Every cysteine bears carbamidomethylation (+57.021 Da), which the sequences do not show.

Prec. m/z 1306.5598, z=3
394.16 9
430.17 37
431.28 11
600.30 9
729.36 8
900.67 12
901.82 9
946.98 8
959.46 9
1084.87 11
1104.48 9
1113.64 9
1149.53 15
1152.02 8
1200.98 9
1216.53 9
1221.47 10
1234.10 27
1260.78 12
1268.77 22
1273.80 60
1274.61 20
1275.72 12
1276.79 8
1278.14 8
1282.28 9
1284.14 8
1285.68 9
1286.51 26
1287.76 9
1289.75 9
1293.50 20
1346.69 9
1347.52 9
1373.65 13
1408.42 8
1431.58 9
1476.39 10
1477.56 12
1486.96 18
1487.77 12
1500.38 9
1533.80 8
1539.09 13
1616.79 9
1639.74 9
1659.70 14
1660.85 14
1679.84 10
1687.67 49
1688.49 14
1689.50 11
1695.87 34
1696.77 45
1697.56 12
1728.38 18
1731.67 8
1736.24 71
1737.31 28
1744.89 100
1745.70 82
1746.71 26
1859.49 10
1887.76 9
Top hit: RPPGDVLETFNFLENADDS(ph)DEEENDM(ox)IEGIPEGK
Match probability: 0.90
Mods: phosphorylation on S19 and oxidation on M26 | Chemical formula: C162H246N41O68PS | Mass error: +1.7 ppm | Matched intensity: 34% | Bond coverage: 13 of 33 | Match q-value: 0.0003 | Organism: Mus musculus | Observed mass: 3916.658 Da
Assignments:
394.16 9 unknown
430.17 37 y4
431.28 11 y4 isotope
600.30 9 y6
729.36 8 y7
900.67 12 unknown
901.82 9 unknown
946.98 8 unknown
959.46 9 unknown
1084.87 11 unknown
1104.48 9 y10
1113.64 9 unknown
1149.53 15 unknown
1152.02 8 y20 2+
1200.98 9 unknown
1216.53 9 y21 2+
1221.47 10 b21 2+
1234.10 27 unknown
1260.78 12 unknown
1268.77 22 unknown
1273.80 60 parent-H3PO4 3+
1274.61 20 unknown
1275.72 12 unknown
1276.79 8 unknown
1278.14 8 unknown
1282.28 9 unknown
1284.14 8 unknown
1285.68 9 unknown
1286.51 26 b22 2+
1287.76 9 unknown
1289.75 9 unknown
1293.50 20 unknown
1346.69 9 y23 2+
1347.52 9 unknown
1373.65 13 b12
1408.42 8 unknown
1431.58 9 unknown
1476.39 10 unknown
1477.56 12 y25 2+
1486.96 18 unknown
1487.77 12 unknown
1500.38 9 unknown
1533.80 8 unknown
1539.09 13 b26 2+
1616.79 9 unknown
1639.74 9 unknown
1659.70 14 b28 2+
1660.85 14 unknown
1679.84 10 unknown
1687.67 49 unknown
1688.49 14 unknown
1689.50 11 unknown
1695.87 34 b30-H3PO4 2+
1696.77 45 unknown
1697.56 12 unknown
1728.38 18 unknown
1731.67 8 unknown
1736.24 71 unknown
1737.31 28 unknown
1744.89 100 b30 2+
1745.70 82 unknown
1746.71 26 unknown
1859.49 10 unknown
1887.76 9 y16

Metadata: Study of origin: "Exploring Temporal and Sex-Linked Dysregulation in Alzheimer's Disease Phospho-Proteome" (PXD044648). Sample organism: Mus musculus. Hippocampus lysed in 2% SDS with protease/phosphatase inhibitors, FASP digestion with LysC/trypsin, C18 desalting, TiO2 phosphopeptide enrichment; 300 ng injected, randomized; NanoAcquity UPLC with Orbitrap Elite LC-MS/MS. Sample details: material: hippocampus; time: 9 months of age; extract: TiO2-enriched phosphopeptides. Protease used: trypsin. Fragmentation was carried out by CID, with LTQ Orbitrap Elite as the instrument. Fragment m/z values are accurate only to about 0.5.